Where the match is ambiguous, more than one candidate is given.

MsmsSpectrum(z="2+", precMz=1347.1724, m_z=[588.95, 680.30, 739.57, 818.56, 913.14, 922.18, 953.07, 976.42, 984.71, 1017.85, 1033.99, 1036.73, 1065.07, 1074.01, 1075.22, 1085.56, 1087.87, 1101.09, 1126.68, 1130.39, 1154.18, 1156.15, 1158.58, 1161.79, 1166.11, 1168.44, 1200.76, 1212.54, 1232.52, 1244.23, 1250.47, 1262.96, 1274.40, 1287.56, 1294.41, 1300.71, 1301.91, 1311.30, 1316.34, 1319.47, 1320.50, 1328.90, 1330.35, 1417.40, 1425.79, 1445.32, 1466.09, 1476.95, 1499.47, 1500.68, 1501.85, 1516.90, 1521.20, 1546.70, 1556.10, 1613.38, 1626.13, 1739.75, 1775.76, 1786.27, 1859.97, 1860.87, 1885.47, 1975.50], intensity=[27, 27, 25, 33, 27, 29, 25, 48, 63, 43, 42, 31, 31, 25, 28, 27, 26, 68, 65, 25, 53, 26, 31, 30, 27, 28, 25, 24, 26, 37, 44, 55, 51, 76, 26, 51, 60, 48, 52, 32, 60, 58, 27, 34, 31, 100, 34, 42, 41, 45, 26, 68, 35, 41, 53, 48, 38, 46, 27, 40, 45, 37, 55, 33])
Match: EMLM(ox)PTDPNATIIM(ox)LATGTGIAPFR, probability 0.50; else EM(ox)LMPTDPNATIIM(ox)LATGTGIAPFR, probability 0.40
Same sequence; the site is what is uncertain.
Taxon: Ceratopteris richardii
Precursor neutral mass: 2692.330 Da
Peak identities, assuming the first:
y8: 818.56
y12: 1250.47
y14: 1476.95
y18: 1859.97
b12: 1330.35
y11-H2O: 1085.56
y12-H2O: 1232.52
b8-H2O: 913.14
y18+i: 1860.87

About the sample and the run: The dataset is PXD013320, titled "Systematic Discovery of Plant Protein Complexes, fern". The sample analysed here came from Ceratopteris richardii. Sample conditions: run type: fraction series; material: frond extract; extract: native extract, size exclusion chromatography. Proteolysis: trypsin. Instrument = Orbitrap Fusion. Fragments were measured at unit resolution, so match them within 0.5 m/z.